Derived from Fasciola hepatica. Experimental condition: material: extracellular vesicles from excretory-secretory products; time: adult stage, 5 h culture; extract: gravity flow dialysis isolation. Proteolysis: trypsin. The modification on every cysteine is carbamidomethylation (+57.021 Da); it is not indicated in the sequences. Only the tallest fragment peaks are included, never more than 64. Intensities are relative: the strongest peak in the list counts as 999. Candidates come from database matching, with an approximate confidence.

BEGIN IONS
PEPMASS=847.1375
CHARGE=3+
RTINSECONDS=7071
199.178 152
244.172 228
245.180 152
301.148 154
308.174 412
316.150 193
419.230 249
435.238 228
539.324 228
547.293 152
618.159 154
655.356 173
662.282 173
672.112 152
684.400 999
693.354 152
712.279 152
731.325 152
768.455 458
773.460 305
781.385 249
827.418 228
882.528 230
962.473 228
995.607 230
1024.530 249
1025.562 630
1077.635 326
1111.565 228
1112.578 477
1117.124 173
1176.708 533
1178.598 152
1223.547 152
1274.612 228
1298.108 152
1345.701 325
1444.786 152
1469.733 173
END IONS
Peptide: GLHLAYLLLTVAYSPQDPNTKPK, probability 90%
PTMs: none | Elemental formula: C118H187N29O33 | Monoisotopic mass: 2538.3846 Da | Cleavages seen: 8 of 22 | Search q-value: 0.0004 | From protein: ATP-binding cassette sub-family D member 4 (D915_008838, A0A4E0R2E0) | Organism: Fasciola hepatica | Residues the ladder does not order: G1-H3, L4-Y6, L8-V11, P15-D17, P18-K23
Fragment ions: 308.174 b3+, 539.324 b10-H2O++, 547.293 y10-H2O++, 655.356 b6+, 684.400 y6+, 768.455 b7+, 1024.530 y9+, 1077.635 b10-H2O+, 1111.565 y10+, 1176.708 b11-H2O+, 1274.612 y11+, 1345.701 y12+